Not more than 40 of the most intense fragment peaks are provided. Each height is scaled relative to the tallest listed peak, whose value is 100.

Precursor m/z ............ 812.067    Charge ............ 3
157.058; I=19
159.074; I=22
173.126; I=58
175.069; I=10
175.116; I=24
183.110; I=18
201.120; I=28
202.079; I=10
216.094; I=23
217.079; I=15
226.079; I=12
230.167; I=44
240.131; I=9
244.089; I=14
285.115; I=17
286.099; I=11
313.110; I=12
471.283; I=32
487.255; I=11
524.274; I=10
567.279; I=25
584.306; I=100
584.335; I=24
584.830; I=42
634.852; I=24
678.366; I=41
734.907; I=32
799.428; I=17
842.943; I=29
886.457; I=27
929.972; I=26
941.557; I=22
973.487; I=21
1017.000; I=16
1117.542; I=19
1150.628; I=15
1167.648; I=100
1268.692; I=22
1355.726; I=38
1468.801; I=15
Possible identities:
1. VTGGSSSSSSELSTPEK(tmt)PPSQR	0.99
Molecular formula: C97[13C]4H169N28[15N]O40; Theoretical neutral mass: 2433.2186 Da; Explained intensity: 86%; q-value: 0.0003; Protein: Hamartin (Tsc1, Q9EP53); Protein positions: 1031-1052; Taxon: Mus musculus; Precursor neutral mass: 2433.179 Da; Residues the ladder does not order: V1-T2, G3-S5, P15-E16, P19-Q21
What each peak is:
157.058; I=19 = int SS-H2O
159.074; I=22 = int TG
173.126; I=58 = a2
175.069; I=10 = int SS
175.116; I=24 = y1
183.110; I=18 = b2-H2O
201.120; I=28 = b2
202.079; I=10 = int GGS
216.094; I=23 = int SQ
217.079; I=15 = int SE
226.079; I=12 = none
230.167; I=44 = whole tag
240.131; I=9 = b3-H2O
244.089; I=14 = none
285.115; I=17 = none
286.099; I=11 = none
313.110; I=12 = none
471.283; I=32 = y6^2
487.255; I=11 = y4
524.274; I=10 = none
567.279; I=25 = y5-NH3
584.306; I=100 = y5
584.335; I=24 = none
584.830; I=42 = none
634.852; I=24 = y9^2
678.366; I=41 = y10^2
734.907; I=32 = y11^2
799.428; I=17 = y12^2
842.943; I=29 = y13^2
886.457; I=27 = y14^2
929.972; I=26 = y15^2
941.557; I=22 = y6
973.487; I=21 = y16^2
1017.000; I=16 = y17^2
1117.542; I=19 = y20^2
1150.628; I=15 = y8-NH3
1167.648; I=100 = y8
1268.692; I=22 = y9
1355.726; I=38 = y10
1468.801; I=15 = y11

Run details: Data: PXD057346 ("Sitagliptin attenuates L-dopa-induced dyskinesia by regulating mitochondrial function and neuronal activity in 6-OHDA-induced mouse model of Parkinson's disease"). Sample source (organism): Mus musculus. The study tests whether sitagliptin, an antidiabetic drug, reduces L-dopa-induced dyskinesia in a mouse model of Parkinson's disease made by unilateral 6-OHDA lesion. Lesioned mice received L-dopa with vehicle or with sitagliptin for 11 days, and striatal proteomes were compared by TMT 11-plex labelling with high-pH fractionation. Sample details: run type: fraction series; material: striatum; mixed conditions: vehicle + L-dopa and sitagliptin + L-dopa; fraction: fraction 01. For digestion, trypsin was used. Spectra were recorded on Orbitrap Exploris 240 using HCD fragmentation.